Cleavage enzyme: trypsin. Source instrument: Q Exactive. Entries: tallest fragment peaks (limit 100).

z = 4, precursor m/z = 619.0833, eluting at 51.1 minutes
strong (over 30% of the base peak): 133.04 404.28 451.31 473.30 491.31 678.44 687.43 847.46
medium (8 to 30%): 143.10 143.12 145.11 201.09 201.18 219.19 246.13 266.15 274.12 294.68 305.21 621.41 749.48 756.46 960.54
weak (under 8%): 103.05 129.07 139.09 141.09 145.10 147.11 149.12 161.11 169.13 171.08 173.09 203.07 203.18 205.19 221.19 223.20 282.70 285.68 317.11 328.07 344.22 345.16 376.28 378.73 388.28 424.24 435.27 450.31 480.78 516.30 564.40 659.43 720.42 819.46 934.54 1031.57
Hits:
1) (+304.21)-VSPVC(+57.02)LAETSDNFAGGLK(+304.21)	99%
Mods: an iTRAQ 8-plex tag on the N-terminus, carbamidomethylation on C5 and an iTRAQ 8-plex tag on K18
Calculated monoisotopic mass: 2472.3144 Da
Error: -4.2 ppm
Bonds covered: 11 of 17
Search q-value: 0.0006
Protein match: Chymotrypsinogen (A0A219KQ15)
Residues: 68-85
Order not fixed by the main ion series: P3-V4, E8-F13
Fragment assignments:
y1+ 451.31
b2+ 491.31
y4+ 678.44
b4+ 687.43
b1+ 404.28
b2-H2O+ 473.30
imm(C(cam)) 133.04
b5+ 847.46
y5+ 749.48
y3+ 621.41
whole tag 305.21
b6+ 960.54
int AE 201.09
int C(+57.02)L 274.12
int C(+57.02)L-CO 246.13
y2+ 564.40
b7+ 1031.57
a5+ 819.46
int SD 203.07
a1+ 376.28
y2++ 282.70
int AE-CO 173.09
a4+ 659.43
int AG 129.07